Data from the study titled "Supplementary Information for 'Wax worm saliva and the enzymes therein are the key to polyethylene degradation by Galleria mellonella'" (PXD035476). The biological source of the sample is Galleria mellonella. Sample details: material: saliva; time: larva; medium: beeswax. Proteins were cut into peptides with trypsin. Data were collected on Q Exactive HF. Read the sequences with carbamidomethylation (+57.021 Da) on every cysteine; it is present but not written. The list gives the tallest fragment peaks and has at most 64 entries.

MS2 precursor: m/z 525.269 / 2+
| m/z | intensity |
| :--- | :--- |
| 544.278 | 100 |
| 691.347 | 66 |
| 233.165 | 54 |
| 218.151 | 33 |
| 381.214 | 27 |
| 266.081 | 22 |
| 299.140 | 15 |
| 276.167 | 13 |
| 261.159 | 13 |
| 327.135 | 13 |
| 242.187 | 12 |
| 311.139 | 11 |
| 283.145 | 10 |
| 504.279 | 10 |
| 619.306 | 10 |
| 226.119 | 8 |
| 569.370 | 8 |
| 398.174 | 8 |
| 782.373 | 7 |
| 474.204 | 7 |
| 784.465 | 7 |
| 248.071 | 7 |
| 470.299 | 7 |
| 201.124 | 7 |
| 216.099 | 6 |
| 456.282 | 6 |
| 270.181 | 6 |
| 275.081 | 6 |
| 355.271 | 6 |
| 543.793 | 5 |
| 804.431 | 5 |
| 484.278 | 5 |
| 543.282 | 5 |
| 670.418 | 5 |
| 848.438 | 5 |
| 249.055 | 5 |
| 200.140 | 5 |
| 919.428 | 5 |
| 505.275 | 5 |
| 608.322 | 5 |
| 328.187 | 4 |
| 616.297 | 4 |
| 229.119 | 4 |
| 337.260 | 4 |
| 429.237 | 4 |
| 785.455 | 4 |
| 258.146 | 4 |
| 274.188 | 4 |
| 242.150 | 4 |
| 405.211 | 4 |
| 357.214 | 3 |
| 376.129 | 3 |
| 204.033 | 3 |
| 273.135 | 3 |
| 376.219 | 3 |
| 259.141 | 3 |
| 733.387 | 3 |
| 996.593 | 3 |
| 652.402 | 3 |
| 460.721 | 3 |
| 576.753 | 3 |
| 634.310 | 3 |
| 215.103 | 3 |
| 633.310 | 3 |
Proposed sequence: LKLDVTNCS (90%)
Chemical formula: C43H76N12O16S; Theoretical neutral mass: 1048.5223 Da; Bonds covered: 6 of 8; Organism: Galleria mellonella
What each peak is: 242.187 [b(2)]; 248.071 [y(2)-H2O]; 266.081 [y(2)]; 337.260 [b(3)-H2O]; 355.271 [b(3)]; 470.299 [b(4)]; 569.370 [b(5)]; 652.402 [b(6)-H2O]; 670.418 [b(6)]; 784.465 [b(7)]; 919.428 [y(8)-NH3]